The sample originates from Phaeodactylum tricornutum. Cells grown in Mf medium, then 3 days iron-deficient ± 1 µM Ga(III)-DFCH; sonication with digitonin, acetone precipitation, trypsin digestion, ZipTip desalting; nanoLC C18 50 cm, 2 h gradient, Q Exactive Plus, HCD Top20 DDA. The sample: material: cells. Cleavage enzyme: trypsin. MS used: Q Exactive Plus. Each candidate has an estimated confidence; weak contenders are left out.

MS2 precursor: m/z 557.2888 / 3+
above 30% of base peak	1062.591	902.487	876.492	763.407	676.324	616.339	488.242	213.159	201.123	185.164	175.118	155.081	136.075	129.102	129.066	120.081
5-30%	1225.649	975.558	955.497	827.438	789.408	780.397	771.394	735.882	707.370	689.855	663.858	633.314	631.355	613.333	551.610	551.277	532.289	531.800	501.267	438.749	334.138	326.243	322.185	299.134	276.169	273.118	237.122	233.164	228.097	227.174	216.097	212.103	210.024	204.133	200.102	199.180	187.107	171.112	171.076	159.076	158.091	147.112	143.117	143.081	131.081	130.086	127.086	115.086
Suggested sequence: GAAGSTYSVLFKPTDR (confidence 99%)
Modified residues: none; Precursor error: -1.5 ppm; Cleavages seen: 12 of 15; Observed mass: 1668.845 Da; Residues the ladder does not order: G1-A2, P13-D15
Annotation:
ion	m/z
internal AA-CO	115.086
Imm-F	120.081
b2	129.066
Imm-Y	136.075
internal AA	143.081
y1-NH3	158.091
y1	175.118
internal VL-CO	185.164
internal SV	187.107
b3	200.102
internal VL	213.159
internal AGS	216.097
y2-NH3	273.118
internal FK	276.169
y7++	438.749
y4	488.242
y9++	531.800
precursor-NH3+++	551.610
y10++	613.333
y5	616.339
y11++	663.858
y12++	707.370
y13++	735.882
y6	763.407
y14++	771.394
y7	876.492
y8	975.558
y9	1062.591
y10	1225.649